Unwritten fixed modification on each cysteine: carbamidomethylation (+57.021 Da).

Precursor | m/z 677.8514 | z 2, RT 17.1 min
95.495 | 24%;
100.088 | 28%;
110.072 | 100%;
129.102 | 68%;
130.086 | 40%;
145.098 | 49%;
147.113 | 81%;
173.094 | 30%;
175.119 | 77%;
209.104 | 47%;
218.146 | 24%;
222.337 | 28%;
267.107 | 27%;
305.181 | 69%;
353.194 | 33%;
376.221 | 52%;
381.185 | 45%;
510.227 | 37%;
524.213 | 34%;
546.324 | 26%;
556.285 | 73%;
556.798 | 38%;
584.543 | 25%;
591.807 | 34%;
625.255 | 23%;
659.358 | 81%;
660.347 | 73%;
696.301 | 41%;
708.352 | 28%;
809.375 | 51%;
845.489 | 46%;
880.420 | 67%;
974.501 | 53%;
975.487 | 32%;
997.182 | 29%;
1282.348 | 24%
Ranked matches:
1. TAAHEDAIAVASAK (99%)
PTMs: none | Calculated monoisotopic mass: 1353.6888 Da | Cleavages seen: 12 of 13 | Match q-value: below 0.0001 | From protein: Cell wall-associated serine protease PrtA (prtA, A0A0H2ZRA8) | Taxon: Streptococcus pneumoniae | Measured neutral mass: 1353.688 Da
Fragment matches: 147.113 -> y1 +K | 218.146 -> y2 +A | 305.181 -> y3 +S | 376.221 -> y4 +A | 546.324 -> y6 +AV | 845.489 -> y9 +DAI | 974.501 -> y10 +E | 556.285 -> y11++ +H | 591.807 -> y12++ +A | 173.094 -> b2 +TA | 381.185 -> b4 +AH | 510.227 -> b5 +E | 625.255 -> b6 +D | 696.301 -> b7 +A | 809.375 -> b8 +I | 880.420 -> b9 +A | 129.102 -> y1-H2O | 130.086 -> y1-NH3 | 145.098 -> a2 | 353.194 -> a4 | 209.104 -> internal-AH | 267.107 -> internal-HE | 110.072 -> Imm-H

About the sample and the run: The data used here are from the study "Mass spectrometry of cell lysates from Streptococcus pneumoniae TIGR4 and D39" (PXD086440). Organisms in this study: Streptococcus pneumoniae TIGR4 and Streptococcus pneumoniae D39. Sample details: strain: TIGR4; genotype: wild type; material: cell lysate; extract: size-exclusion fractions 4-5, >10 kDa, SDS-PAGE band. The peptides result from digestion with trypsin. The mass spectrometer used for acquisition was Q Exactive HF.